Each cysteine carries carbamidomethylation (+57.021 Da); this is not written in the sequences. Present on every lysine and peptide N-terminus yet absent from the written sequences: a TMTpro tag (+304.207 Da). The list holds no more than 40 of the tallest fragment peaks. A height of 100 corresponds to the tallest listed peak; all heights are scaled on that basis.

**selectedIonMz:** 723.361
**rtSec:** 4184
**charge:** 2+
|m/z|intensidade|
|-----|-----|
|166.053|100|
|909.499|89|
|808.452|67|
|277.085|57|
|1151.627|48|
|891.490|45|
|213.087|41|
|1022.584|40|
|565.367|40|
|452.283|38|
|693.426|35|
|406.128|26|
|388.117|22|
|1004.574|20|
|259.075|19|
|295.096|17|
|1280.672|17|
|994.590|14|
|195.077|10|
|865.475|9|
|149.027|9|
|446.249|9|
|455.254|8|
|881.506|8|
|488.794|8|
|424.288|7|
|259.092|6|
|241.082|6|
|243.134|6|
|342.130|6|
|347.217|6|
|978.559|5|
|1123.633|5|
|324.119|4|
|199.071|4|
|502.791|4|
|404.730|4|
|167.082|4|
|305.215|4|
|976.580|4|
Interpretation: FLQDTIEEM[Oxidation]
Estimated confidence: 99%
Modifications: oxidation on M9; Elemental formula: C57[13C]7H101N11[15N]2O22S; Calculated mass: 1444.7080 Da; Bonds covered: 8 of 8; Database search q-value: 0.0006; Protein's organism: Mus musculus; Neutral mass: 1444.707 Da; Cleavage: one end was not made by the enzyme; Residues the ladder does not order: none
Interpreted peaks: y1 166.053 | b5 909.499 | b4 808.452 | y2-H2O 277.085 | b7 1151.627 | b5-H2O 891.490 | b6 1022.584 | b2 565.367 | b1 452.283 | b3 693.426 | y3-H2O 406.128 | b6-H2O 1004.574 | y2 295.096 | b8 1280.672 | a6 994.590 | a5 881.506 | a1 424.288 | internal EE 259.092 | internal EE-H2O 241.082 | internal IE 243.134 | a7 1123.633 | intact tag 305.215

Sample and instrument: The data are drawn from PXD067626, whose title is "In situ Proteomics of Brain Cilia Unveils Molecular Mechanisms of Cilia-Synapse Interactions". Sample source (organism): Mus musculus. Recorded for this sample: extract: streptavidin-enriched biotinylated proteins; fraction: fraction 2. enzyme=trypsin. The data were collected using HCD fragmentation.